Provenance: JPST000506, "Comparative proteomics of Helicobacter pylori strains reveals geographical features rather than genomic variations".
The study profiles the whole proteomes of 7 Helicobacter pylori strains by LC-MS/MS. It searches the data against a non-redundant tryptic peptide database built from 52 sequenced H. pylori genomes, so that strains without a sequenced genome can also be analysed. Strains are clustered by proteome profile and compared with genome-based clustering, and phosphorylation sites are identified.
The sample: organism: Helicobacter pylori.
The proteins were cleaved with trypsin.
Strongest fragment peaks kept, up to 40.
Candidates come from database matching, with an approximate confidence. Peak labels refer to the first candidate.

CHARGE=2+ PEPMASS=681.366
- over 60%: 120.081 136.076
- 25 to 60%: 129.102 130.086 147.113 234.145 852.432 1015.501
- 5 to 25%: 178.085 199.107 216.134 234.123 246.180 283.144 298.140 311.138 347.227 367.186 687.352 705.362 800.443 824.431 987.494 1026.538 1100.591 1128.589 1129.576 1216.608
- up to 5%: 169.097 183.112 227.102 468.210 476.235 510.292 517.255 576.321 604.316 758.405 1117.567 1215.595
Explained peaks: y1 +K at 147.113; y2 +S at 234.145; y3 +L at 347.227; y4 +Y at 510.292; y6 +TF at 758.405; b5 at 604.316; b6 +T at 705.362; b7 +F at 852.432; b8 +Y at 1015.501; b9 +L at 1128.589; b10 +S at 1215.595; y1-H2O at 129.102; y1-NH3 at 130.086; y2-H2O at 216.134; b6-H2O at 687.352; a5 at 576.321; a8 at 987.494; a9 at 1100.591; int. FY-CO at 283.144; int. FY at 311.138; imm. F at 120.081; imm. Y at 136.076
Sequence: RNFSVTFYLSK (confidence 99%)
Molecular formula: C64H96N16O17
Explained intensity: 81%
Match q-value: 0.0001
Measured neutral mass: 1360.717 Da